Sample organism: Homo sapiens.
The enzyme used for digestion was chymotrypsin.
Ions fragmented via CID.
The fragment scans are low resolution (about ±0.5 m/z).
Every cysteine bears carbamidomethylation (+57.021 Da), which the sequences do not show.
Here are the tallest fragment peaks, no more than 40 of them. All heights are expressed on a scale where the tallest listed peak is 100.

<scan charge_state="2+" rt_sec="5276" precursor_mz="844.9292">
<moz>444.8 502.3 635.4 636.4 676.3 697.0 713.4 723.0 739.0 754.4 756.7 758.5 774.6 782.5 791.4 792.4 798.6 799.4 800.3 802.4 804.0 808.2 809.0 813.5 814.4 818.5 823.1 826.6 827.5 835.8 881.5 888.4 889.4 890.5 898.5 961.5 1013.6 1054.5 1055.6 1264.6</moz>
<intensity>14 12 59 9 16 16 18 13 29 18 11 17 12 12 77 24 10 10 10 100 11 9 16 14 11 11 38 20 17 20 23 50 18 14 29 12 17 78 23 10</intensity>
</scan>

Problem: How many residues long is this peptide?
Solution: Its length is 14 residues.

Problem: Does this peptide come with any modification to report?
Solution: No, there is none to report.

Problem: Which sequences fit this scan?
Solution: LEELNEAVRPLQDY
P(correct): 0.99
Other possibilities: none close

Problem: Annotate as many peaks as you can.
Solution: 635.4: y5 | 636.4: y5 isotope | 697.0: b12(2+) | 754.4: b13(2+) | 791.4: y6 | 792.4: y6 isotope | 799.4: b7 | 881.5: b8-NH3 | 890.5: y7 | 898.5: b8 | 961.5: y8 | 1054.5: b9 | 1055.6: b9 isotope | 1264.6: b11

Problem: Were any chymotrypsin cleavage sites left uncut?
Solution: n = 3; after L1, L4 and L11.